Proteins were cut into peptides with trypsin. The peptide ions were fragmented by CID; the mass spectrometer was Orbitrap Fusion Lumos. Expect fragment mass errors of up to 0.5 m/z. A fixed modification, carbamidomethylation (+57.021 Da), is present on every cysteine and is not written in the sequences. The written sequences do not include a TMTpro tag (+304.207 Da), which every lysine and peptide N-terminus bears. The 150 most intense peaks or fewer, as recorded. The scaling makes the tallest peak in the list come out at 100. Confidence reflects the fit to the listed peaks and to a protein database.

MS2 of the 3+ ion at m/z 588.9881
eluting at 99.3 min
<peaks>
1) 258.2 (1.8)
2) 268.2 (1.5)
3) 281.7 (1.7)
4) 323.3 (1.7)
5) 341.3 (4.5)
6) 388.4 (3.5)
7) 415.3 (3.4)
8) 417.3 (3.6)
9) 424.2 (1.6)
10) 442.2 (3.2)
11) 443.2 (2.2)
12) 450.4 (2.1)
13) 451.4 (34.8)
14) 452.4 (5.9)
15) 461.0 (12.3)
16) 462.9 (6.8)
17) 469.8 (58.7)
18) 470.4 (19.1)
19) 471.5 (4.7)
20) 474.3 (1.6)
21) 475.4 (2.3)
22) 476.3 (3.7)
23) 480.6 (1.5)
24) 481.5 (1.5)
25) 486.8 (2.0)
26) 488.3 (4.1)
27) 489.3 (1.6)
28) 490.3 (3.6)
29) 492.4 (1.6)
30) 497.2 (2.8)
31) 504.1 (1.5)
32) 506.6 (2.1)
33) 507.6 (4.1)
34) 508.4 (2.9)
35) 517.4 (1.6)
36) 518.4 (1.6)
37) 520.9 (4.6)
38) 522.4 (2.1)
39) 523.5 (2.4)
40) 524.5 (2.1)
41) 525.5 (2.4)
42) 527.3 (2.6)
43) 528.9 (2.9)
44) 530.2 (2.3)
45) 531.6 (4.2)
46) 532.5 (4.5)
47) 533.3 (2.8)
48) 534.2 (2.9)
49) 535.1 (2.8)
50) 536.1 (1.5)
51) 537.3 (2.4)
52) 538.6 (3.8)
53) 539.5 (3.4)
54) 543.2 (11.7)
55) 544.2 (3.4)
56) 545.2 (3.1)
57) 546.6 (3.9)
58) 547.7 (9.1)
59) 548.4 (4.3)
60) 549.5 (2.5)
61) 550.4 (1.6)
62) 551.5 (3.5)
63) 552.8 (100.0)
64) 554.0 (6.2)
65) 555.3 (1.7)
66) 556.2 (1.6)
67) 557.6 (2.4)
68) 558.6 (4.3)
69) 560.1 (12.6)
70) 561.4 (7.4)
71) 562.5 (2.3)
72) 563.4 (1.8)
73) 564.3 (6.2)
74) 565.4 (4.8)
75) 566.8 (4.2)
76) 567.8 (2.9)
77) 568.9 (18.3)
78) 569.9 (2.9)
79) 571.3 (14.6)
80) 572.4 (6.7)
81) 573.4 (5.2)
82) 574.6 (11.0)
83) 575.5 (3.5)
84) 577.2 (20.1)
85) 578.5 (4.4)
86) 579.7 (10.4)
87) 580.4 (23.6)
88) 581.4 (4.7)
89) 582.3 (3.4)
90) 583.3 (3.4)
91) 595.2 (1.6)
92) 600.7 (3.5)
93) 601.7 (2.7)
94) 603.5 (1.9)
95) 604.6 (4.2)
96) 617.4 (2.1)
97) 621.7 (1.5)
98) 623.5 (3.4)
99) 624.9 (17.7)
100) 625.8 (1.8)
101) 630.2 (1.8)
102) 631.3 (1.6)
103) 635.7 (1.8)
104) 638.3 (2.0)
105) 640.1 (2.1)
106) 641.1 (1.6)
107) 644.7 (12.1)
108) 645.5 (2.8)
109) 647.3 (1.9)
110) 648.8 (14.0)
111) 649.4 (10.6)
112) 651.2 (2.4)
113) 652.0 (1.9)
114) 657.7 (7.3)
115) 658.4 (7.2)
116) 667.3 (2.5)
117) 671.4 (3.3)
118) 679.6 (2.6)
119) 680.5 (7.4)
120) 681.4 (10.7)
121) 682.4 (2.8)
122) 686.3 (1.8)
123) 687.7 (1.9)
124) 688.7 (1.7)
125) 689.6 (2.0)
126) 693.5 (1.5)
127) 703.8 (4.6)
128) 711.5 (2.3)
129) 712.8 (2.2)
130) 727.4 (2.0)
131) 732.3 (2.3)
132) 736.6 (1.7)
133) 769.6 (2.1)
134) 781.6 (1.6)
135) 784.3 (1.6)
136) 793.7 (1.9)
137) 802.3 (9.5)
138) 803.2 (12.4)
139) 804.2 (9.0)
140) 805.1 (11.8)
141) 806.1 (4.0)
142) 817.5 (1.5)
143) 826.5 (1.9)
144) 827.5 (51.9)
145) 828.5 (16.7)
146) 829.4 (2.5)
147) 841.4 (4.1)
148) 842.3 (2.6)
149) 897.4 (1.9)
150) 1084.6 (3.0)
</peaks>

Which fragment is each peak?
451.4,y1
580.4,y2
681.4,y3
841.4,y4
469.8,y5^2
680.5,b3
827.5,b4
1084.6,b6
461.0,y5-H2O^2
648.8,b8-H2O^2
543.2,y6^2 or b6^2
452.4,y1+i
581.4,y2+i
682.4,y3+i
828.5,b4+i
842.3,y4+i

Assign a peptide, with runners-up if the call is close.
#1 LFDFPCTEK | secure